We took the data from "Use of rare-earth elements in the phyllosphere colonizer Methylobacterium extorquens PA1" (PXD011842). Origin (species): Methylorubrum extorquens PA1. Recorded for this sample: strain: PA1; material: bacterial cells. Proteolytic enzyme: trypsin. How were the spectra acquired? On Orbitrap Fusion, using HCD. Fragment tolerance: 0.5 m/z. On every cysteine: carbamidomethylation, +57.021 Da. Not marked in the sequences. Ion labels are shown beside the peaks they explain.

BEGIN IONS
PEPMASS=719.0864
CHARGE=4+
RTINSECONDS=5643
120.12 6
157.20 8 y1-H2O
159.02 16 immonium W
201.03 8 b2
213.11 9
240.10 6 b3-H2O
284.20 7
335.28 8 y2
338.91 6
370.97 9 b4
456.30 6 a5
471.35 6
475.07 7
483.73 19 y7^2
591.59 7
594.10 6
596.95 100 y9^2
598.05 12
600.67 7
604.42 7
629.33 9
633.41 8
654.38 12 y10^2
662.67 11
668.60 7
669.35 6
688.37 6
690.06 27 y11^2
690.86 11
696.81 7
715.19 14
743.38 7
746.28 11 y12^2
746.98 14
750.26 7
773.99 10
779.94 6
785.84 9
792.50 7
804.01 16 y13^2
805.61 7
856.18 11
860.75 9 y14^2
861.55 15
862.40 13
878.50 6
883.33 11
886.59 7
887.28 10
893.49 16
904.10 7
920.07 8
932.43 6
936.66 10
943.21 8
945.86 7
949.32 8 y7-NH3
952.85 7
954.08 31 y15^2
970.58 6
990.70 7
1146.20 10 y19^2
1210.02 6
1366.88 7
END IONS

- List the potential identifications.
  AEGLIVLDGVWNDIADPEGCREECR, 0.99

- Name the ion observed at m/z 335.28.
  Assignment for m/z 335.28: y2, i.e. the last 2 residues (CR), charge 1+.

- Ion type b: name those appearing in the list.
  b2 and b4.